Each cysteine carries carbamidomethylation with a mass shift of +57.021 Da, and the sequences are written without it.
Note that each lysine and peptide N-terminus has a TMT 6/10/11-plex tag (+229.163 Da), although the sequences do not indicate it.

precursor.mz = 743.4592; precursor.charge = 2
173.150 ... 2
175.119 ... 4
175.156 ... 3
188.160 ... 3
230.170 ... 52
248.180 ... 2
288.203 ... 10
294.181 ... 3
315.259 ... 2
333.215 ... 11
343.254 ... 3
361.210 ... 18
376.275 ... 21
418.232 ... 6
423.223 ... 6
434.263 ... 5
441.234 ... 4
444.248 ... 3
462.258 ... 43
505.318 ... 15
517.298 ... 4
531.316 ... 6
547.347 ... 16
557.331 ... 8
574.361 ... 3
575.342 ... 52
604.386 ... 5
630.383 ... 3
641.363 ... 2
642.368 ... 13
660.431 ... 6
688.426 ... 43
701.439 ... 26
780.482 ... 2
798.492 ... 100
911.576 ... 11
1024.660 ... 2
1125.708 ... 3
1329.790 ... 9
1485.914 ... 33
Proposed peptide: MTILPPVEK (confidence 0.99)
Mods: only the fixed ones | Formula: C63[13C]8H122N12[15N]2O17S | Calculated mass: 1484.9042 Da | Share of listed intensity explained: 86% | Bond coverage: 8 of 8 | Source protein: Alanine aminotransferase 2 (GPT2, Q8TD30) | Residues: 495-503 | Taxon: Homo sapiens | Measured neutral mass: 1484.904 Da
Peak labels:
  230.170 whole tag
  294.181 int PPV
  333.215 a(1)
  361.210 b(1)
  376.275 y(1)
  423.223 int PPVE
  434.263 a(2)
  444.248 b(2)-H2O
  462.258 b(2)
  505.318 y(2)
  547.347 a(3)
  557.331 b(3)-H2O
  575.342 b(3)
  604.386 y(3)
  660.431 a(4)
  688.426 b(4)
  701.439 y(4)
  780.482 y(5)-H2O
  798.492 y(5)
  911.576 y(6)
  1024.660 y(7)
  1125.708 y(8)
  1485.914 prec

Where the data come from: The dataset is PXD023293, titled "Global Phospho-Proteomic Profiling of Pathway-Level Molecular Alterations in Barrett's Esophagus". The sample material stems from Homo sapiens. Recorded for this sample: material: esophageal biopsy; multiplexed: Barrett's esophagus, paired adjacent normal and non-Barrett's control biopsies. The peptides result from digestion with trypsin. Measurements were performed with Q Exactive HF-X as the instrument. These are deconvoluted peaks, so an ion of higher charge, the precursor included, can appear at its 1+ m/z.